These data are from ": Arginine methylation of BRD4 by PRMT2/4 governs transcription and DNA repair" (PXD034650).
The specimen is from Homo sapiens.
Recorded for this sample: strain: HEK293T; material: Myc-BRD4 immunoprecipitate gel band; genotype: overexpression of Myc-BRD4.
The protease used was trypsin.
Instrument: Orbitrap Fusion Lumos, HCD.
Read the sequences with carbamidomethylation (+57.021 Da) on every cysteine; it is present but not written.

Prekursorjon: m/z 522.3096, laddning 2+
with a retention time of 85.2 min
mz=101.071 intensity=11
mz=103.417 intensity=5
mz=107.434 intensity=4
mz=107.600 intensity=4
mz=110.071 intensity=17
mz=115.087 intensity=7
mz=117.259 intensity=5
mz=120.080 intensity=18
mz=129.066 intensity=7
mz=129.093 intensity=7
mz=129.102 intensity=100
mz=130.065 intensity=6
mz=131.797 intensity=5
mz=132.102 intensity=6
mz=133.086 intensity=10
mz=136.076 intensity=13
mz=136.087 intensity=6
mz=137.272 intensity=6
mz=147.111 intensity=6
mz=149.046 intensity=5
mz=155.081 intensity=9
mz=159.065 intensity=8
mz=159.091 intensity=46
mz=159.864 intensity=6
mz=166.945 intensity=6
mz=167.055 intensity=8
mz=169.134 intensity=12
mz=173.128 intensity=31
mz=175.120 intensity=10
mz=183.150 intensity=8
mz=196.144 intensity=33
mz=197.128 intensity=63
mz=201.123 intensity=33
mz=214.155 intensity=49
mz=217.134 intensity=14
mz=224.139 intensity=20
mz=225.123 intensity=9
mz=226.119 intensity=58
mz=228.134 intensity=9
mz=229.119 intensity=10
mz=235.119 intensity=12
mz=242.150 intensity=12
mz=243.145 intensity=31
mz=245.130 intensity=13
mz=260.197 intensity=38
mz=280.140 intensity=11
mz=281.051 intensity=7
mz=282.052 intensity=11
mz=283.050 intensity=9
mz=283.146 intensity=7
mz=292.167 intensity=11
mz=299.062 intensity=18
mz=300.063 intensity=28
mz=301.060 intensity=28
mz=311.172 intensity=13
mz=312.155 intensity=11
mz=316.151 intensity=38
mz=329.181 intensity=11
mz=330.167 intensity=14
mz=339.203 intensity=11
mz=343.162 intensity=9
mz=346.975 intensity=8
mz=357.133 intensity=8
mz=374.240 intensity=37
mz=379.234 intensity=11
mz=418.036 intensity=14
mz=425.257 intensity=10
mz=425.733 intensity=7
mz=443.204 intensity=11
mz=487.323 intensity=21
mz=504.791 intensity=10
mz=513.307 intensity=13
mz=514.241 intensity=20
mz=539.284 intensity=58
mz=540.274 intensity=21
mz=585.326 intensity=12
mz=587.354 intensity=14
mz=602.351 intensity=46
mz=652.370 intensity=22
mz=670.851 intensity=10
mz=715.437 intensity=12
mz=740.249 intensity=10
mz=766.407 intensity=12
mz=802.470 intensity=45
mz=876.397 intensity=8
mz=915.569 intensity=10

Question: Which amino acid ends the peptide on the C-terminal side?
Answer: Leucine or isoleucine, written L/I.

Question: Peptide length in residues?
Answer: 9 amino acid residues.

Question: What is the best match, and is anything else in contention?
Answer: QLSLDINKL (very strong, 99%)

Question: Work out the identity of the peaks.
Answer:
b5-H2O 539.284
a2 214.155
y5 602.351
y7 802.470
SLD internal 316.151
y2 260.197
y3 374.240
b6-H2O 652.370
y4 487.323
b2-H2O 224.139
b3-H2O 311.172
prec-H2O++ 513.307
y6 715.437
y5-NH3 585.326
b7-H2O 766.407
b2 242.150
b3 329.181
a1 101.071
b3-NH3 312.155
DIN internal 343.162
b2-NH3 225.123
y1 132.102

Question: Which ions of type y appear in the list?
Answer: y1, y2, y3, y4, y5, y6 and y7.